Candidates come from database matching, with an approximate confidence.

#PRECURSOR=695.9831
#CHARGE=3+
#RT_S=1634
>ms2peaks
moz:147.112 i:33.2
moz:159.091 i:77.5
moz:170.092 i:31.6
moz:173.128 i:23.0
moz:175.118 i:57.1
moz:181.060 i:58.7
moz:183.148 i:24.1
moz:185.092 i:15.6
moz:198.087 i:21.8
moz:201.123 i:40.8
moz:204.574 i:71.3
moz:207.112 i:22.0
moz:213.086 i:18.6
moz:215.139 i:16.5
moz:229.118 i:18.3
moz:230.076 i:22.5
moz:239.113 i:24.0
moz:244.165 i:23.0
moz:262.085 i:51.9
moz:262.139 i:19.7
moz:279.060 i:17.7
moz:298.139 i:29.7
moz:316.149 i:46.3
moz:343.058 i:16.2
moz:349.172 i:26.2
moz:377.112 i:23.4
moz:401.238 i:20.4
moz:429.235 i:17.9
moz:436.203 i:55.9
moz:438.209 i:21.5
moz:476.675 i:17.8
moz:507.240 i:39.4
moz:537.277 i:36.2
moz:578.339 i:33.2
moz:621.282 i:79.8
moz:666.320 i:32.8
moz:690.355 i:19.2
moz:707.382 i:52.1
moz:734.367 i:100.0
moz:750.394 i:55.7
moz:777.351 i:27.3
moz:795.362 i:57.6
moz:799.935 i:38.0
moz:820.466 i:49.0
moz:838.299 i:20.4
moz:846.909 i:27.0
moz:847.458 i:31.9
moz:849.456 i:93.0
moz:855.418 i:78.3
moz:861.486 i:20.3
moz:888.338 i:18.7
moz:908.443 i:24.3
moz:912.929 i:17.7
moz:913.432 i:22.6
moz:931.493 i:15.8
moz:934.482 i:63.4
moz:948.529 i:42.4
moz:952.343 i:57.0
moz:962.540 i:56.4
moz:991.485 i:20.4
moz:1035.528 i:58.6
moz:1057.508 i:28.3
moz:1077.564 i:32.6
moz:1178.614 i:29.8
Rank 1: NM(ox)DPLNDNVTSLLNASSDK plus a sodium ion in place of a proton (+21.982 Da), site not determined
Posterior probability: 0.90
Protein match: Myosin-11 (Myh11, O08638)
Taxon: Mus musculus
Measured neutral mass: 2084.927 Da
Assigned peaks: {"147.11": "y1", "198.09": "b2-64", "262.09": "b2", "262.14": "y2", "349.17": "y3", "377.11": "b3", "401.24": "internal VTSL", "436.20": "y4", "507.24": "y5", "621.28": "y6", "734.37": "y7", "838.30": "b7", "846.91": "y16-17^2+", "847.46": "y8", "855.42": "y16^2+", "888.34": "b8-64", "912.93": "y17^2+", "913.43": "y17^2+ M+1", "934.48": "y9", "952.34": "b8", "1035.53": "y10"}

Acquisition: The sample under study is from Mus musculus. Digest: trypsin. MS instrument: Q Exactive | fragmentation: HCD.